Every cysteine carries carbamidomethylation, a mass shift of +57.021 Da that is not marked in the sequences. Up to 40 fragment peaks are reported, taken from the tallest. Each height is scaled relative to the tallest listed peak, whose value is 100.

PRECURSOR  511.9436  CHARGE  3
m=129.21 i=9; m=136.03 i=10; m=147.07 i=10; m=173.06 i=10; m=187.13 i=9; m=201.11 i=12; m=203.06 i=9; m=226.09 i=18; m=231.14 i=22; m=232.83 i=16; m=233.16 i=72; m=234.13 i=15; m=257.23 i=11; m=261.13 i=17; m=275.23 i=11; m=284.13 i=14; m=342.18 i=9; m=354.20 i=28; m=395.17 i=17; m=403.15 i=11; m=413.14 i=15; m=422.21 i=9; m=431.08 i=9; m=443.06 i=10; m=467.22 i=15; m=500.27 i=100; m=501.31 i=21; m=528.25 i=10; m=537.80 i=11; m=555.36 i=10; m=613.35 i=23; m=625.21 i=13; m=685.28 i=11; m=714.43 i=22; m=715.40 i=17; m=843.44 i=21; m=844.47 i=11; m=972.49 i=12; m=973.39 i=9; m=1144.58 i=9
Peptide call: FIEATEETLPQKK (0.99)
Calculated mass: 1532.8086 Da | Share of listed intensity explained: 54% | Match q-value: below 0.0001 | Protein match: Pentapeptide repeat (Tery_0271, Q119S0) | Protein positions: 734-746 | Measured neutral mass: 1532.809 Da
Marked peaks:
m=129.21 i=9 ?; m=136.03 i=10 ?; m=147.07 i=10 y(1); m=173.06 i=10 ?; m=187.13 i=9 ?; m=201.11 i=12 ?; m=203.06 i=9 ?; m=226.09 i=18 ?; m=231.14 i=22 ?; m=232.83 i=16 ?; m=233.16 i=72 a(2); m=234.13 i=15 ?; m=257.23 i=11 y(2)-H2O; m=261.13 i=17 b(2); m=275.23 i=11 y(2); m=284.13 i=14 ?; m=342.18 i=9 ?; m=354.20 i=28 ?; m=395.17 i=17 ?; m=403.15 i=11 y(3); m=413.14 i=15 ?; m=422.21 i=9 y(7)^2+; m=431.08 i=9 ?; m=443.06 i=10 ?; m=467.22 i=15 ?; m=500.27 i=100 y(4); m=501.31 i=21 y(4) 13C; m=528.25 i=10 y(9)-H2O^2+; m=537.80 i=11 ?; m=555.36 i=10 ?; m=613.35 i=23 y(5); m=625.21 i=13 ?; m=685.28 i=11 ?; m=714.43 i=22 y(6); m=715.40 i=17 ?; m=843.44 i=21 y(7); m=844.47 i=11 y(7) 13C; m=972.49 i=12 y(8); m=973.39 i=9 ?; m=1144.58 i=9 y(10)

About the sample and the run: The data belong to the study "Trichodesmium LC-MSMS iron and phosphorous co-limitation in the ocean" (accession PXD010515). Sample organism: Trichodesmium erythraeum IMS101. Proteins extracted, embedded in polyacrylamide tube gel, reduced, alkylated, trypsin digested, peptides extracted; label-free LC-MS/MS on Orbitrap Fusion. Conditions of this sample: strain: IMS101. Proteins were cut into peptides with trypsin. The measurements were made on Orbitrap Fusion. Fragment masses are of low resolution, good to about 0.5 m/z.